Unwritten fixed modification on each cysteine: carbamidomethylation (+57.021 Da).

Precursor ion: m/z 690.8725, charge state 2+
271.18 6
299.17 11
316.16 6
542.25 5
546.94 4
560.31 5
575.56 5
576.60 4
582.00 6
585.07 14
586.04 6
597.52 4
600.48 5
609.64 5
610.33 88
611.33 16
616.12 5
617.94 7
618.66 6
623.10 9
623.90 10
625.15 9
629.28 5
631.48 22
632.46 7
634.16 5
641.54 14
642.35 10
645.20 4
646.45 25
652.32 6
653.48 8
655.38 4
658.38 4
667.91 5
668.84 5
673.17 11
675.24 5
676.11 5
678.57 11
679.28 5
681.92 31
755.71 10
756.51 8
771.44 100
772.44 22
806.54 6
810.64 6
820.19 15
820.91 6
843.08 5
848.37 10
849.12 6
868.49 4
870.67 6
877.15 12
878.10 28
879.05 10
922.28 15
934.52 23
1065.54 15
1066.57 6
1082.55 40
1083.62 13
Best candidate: AGGLPDVPVTSAPVT - good, 90%
Modifications: none
Calculated monoisotopic mass: 1379.7296 Da
Precursor mass error: +0.6 ppm
Bond coverage: 4 of 14
Measured neutral mass: 1379.730 Da
Cleavage: one end was not made by the enzyme
Order not shown by the fragments: A1-L4, P5-V7, P8-V9, T10-A12, P13-T15
Peak labels: y3 316.16, y8 771.44, y11 1082.55, b4 299.17, b7 610.33, b9 806.54, b12 1065.54, a4 271.18, prec-H2O(2+) 681.92, b7 iso1 611.33, y8 iso1 772.44, b12 iso1 1066.57, y11 iso1 1083.62

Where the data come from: Taxon: Homo sapiens. The digest was prepared with chymotrypsin. Fragmentation mode: CID. Fragment masses are of low resolution, good to about 0.5 m/z.